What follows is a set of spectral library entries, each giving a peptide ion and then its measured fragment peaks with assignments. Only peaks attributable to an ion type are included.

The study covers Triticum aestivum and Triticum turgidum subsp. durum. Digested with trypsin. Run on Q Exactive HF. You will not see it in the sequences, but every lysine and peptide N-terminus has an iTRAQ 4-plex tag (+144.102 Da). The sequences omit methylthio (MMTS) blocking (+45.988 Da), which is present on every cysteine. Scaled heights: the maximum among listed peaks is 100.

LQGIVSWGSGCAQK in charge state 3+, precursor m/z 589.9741
101.071	2	immonium Q
145.060	3	internal GS
145.109	16	cleaved tag
159.091	78	immonium W
179.031	2	internal GC-CO
187.107	2	internal VS
207.025	2	internal GC
230.198	4	a1
245.658	2	y3++
246.123	8	internal SW-CO
256.108	3	internal SW-H2O
258.193	8	b1
274.118	6	internal SW
291.215	43	y1
294.058	2	internal SGC
299.171	2	internal QGI
331.140	3	internal SWG
386.252	11	b2
401.263	10	y2-H2O
402.246	27	y2-NH3
411.687	2	y7-H2O++
419.273	20	y2
443.273	67	b3
490.310	39	y3
528.361	45	a4
556.357	100	b4
627.431	4	a5
639.306	22	y4
655.425	59	b5
696.327	37	y5
724.446	54	b6-H2O
742.457	41	b6
765.347	2	y6-H2O
783.358	29	y6
822.368	15	y7-H2O
840.380	61	y7
910.525	5	b7-H2O
967.549	2	b8-H2O
985.556	2	b8
1026.459	6	y8
1113.493	5	y9
Probability: 99%

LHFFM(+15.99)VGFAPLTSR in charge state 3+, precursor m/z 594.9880
104.053	9	immonium M
110.072	3	immonium H
120.081	36	immonium F
145.110	4	cleaved tag
175.119	7	y1
287.170	11	y5++
363.198	10	y3
395.252	11	b2
468.244	5	b6++
476.283	9	y4
514.326	5	a3
542.320	31	b3
556.301	9	y5-NH3
573.334	73	y5
644.370	28	y6
661.392	25	a4
689.380	29	b4
791.439	28	y7
836.423	100	b5
848.458	56	y8
947.523	16	y9
992.511	56	b7
Probability: 99%

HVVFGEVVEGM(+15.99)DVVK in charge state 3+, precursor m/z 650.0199
102.054	5	immonium E
110.071	15	immonium H
120.080	9	immonium F
145.109	26	cleaved tag
291.213	56	y1
381.234	20	b2
390.281	36	y2
407.220	15	b6++
480.302	26	b3
489.348	16	y3
604.373	20	y4
627.368	9	b4
684.394	15	b5
744.430	34	y6-CH4SO
813.432	100	b6
873.477	19	y7-CH4SO
912.502	40	b7
Probability: 99%

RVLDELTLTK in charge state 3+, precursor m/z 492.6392
102.054	2	immonium E
145.109	8	cleaved tag
187.143	10	internal LT-CO
197.128	2	internal LT-H2O
215.138	4	internal LT
274.187	4	y1-NH3
291.214	28	y1
294.696	2	y4-H2O++
370.210	2	b5-H2O++
372.285	2	a2
374.252	3	y2-H2O
383.252	2	b2-NH3
392.262	63	y2
486.283	6	b7++
487.333	2	y3-H2O
505.345	29	y3
513.361	2	b3
588.378	4	y4-H2O
606.391	28	y4
611.362	6	b4-NH3
628.388	100	b4
729.433	21	a5
757.429	93	b5
842.518	12	a6
870.512	31	b6
953.545	32	b7-H2O
971.560	5	b7
Probability: 99%

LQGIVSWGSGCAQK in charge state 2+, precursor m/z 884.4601
145.109	47	cleaved tag
230.199	13	a1
258.192	18	b1
291.214	33	y1
386.250	9	b2
401.261	6	y2-H2O
402.245	8	y2-NH3
419.272	10	y2
443.273	55	b3
490.310	10	y3
528.360	25	a4
556.356	50	b4
655.420	26	b5
696.325	6	y5
724.448	11	b6-H2O
742.455	7	b6
840.383	33	y7
1026.453	19	y8
1096.474	6	y9-NH3
1113.491	67	y9
1212.563	47	y10
1382.657	18	y12
1767.901	100	p
Probability: 99%